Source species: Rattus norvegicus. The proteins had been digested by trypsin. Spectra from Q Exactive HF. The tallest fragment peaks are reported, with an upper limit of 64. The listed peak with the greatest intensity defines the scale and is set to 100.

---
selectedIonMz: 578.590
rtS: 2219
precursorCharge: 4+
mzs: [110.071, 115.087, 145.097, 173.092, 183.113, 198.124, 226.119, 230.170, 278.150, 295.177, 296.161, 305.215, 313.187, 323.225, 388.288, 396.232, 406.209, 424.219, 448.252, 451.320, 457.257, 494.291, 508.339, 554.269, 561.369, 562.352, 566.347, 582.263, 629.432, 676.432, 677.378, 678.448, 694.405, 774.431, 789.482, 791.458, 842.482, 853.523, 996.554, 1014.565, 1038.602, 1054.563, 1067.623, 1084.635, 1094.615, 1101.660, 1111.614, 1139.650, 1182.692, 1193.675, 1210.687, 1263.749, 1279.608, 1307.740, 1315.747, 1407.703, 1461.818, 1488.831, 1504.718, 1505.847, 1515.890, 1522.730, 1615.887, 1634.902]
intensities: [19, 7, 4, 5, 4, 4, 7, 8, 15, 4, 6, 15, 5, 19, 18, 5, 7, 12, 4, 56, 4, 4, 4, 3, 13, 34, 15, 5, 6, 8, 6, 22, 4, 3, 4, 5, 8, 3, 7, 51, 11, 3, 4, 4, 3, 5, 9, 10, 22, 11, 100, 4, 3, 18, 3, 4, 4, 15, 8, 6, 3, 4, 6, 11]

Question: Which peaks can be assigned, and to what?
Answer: {"y1 +K[+304.2071]": 451.32, "y3 +VQ": 678.45, "y7": 1101.66, "b2 +AT": 173.09, "b6": 582.26, "b7 +K[+304.2071]": 1014.57, "b8 +P": 1111.61, "b9 +V": 1210.69, "b10 +P": 1307.74, "b12 +PT": 1505.85, "y2-18": 561.37, "y2-17": 562.35, "y4-17": 789.48, "y6-17^2": 494.29, "y7-17": 1084.64, "b7-18": 996.55, "b13-18": 1615.89, "a2": 145.10, "a6": 554.27, "a9": 1182.69, "int PPT-18": 278.15, "int PPT": 296.16, "int PPTQ": 424.22, "int K[+304.2071]PV": 629.43, "immonium H": 110.07, "tag ion": 305.22}

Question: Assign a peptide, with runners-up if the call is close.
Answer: ATGQSHK[+304.2071]PVPPTQVQK[+304.2071]
Conf.: firm

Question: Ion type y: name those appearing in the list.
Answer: y1, y3 and y7.

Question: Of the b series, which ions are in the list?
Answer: b2, b6, b7, b8, b9, b10 and b12.